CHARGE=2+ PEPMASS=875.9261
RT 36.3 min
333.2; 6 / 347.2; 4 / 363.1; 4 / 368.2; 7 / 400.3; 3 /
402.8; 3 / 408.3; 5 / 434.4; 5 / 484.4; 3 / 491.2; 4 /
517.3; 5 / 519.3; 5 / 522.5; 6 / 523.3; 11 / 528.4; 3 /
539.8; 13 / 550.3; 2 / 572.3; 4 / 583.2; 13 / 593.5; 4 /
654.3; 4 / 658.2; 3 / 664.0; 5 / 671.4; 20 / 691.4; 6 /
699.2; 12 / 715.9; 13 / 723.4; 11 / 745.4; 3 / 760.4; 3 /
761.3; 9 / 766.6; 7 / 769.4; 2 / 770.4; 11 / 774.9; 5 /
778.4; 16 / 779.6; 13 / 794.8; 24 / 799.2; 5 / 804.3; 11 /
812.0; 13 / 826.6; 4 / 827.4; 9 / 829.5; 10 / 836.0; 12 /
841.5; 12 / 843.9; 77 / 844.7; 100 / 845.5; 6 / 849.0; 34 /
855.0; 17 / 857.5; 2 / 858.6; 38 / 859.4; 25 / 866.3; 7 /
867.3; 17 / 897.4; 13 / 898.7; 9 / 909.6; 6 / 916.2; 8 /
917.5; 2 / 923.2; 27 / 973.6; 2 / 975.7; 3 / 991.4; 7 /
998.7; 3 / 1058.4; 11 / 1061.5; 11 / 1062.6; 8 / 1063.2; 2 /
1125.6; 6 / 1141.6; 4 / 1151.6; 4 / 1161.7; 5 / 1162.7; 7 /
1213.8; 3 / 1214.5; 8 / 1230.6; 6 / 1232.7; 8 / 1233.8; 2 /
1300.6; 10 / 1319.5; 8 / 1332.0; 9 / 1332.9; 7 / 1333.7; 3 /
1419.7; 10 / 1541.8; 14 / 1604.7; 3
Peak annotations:
333.2 y3+
434.4 y4+
691.4 y7+
778.4 y8+
1161.7 y11+
1232.7 y12+
519.3 b5+
973.6 b9+
1230.6 b12+
1604.7 b16+
760.4 y8-H2O+
761.3 y8-NH3+
897.4 y9-H2O+
1214.5 y12-H2O+
572.3 b6-H2O+
671.4 b7-H2O+
1300.6 b13-NH3+
491.2 a5+
1233.8 y12+ isotope
Proposed peptide: FGSQVAVM(ox)HSGLSTGEK (firm, 99%)
Calculated mass: 1749.8356 Da; Precursor error: +1.2 ppm; Source protein: Replication restart protein PriA (priA, P94461); Precursor neutral mass: 1749.838 Da

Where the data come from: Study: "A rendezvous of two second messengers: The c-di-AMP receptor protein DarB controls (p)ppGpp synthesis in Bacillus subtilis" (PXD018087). Species sampled: Bacillus subtilis subsp. subtilis str. 168. Sample details: strain: 168; material: affinity pull-down eluate; extract: SDS-PAGE gel band, in-gel trypsin digest. The peptides result from digestion with trypsin. Fragmentation type: CID. Fragment m/z values are accurate only to about 0.5.